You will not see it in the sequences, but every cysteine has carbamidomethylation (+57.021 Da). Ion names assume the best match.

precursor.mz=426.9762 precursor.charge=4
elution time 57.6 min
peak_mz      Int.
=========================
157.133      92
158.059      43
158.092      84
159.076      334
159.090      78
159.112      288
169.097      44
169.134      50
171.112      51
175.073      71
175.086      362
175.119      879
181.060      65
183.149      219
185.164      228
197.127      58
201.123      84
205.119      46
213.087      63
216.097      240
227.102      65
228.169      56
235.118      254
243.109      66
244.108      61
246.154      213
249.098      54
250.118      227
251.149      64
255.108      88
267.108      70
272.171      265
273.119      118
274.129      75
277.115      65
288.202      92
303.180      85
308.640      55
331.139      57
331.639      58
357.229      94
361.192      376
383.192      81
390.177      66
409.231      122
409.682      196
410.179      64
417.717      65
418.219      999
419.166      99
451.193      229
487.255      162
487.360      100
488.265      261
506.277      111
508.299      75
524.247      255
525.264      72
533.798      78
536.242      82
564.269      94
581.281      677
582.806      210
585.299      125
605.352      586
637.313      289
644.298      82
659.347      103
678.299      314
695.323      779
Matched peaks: 175.119 -> y1 +R, 272.171 -> y2 +P, 409.231 -> y3 +H, 205.119 -> y3++, 508.299 -> y4 +V, 605.352 -> y5 +P, 303.180 -> y5++, 228.169 -> b2 +KV, 158.092 -> y1-NH3
What it could be:
#1 KVVEECNQLPVHPR [high, 90%]
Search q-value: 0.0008
Source protein: 2-isopropylmalate synthase (leuA, Q9HXK5)
Protein's organism: Pseudomonas aeruginosa
Observed mass: 1703.876 Da
Order not shown by the fragments: K1-V2, V3-L9

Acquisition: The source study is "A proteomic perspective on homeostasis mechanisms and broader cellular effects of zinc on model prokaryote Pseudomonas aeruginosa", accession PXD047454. Species of origin: Pseudomonas aeruginosa PAO1. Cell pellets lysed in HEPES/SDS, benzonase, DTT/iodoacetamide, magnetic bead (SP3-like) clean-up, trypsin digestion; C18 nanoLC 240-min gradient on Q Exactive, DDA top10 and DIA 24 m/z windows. Sample details: material: cells; medium: M9 minimal medium; time: 16 h (mid-log phase). Enzyme: trypsin. For these measurements the instrument was Q Exactive.